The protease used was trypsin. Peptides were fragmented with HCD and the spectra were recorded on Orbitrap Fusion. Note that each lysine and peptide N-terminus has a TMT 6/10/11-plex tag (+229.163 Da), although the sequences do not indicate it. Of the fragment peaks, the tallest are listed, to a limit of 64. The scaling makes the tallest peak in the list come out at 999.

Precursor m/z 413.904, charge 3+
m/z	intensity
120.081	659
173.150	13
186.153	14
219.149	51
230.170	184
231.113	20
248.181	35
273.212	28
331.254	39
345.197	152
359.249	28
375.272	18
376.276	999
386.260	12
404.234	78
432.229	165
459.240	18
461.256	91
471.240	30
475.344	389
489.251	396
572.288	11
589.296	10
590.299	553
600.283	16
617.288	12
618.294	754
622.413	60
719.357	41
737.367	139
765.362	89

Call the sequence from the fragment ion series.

The precursor appears at m/z 413.904 with charge 3+; its neutral mass is 1238.690 Da.

Here is the y series, read from the C-terminus and starting from water plus a proton (19.018):
y1 376.276: +357.258 = K(+229.16)
y2 475.344: +99.068 = V
y3 622.413: +147.069 = F
From the last y ion to the intact peptide (MH+): 617.28 = a gap, left open

b series read N-terminus first; origin at a proton (1.007):
b1 345.197: +344.190 = D with the terminal +229.16
b2 432.229: +87.032 = S
b3 489.251: +57.022 = G
b4 618.294: +129.043 = E
b5 765.362: +147.068 = F
Between the last b ion and the whole peptide (MH+ - H2O): 456.32 = a gap (could be K(+229.16) + V, in either order)

We match the spectrum to DSGEFVK, calculated mass 1238.691 Da.

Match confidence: firm
Assigned peaks: 376.28 y(1) | 618.29 b(4) | 120.08 Imm-F | 590.30 a(4) | 489.25 b(3) | 475.34 y(2) | 230.17 tag ion | 432.23 b(2) | 345.20 b(1) | 737.37 a(5) | 461.26 a(3) | 765.36 b(5) | 404.23 a(2) | 622.41 y(3) | 471.24 b(3)-H2O | 359.25 y(1)-NH3 | 600.28 b(4)-H2O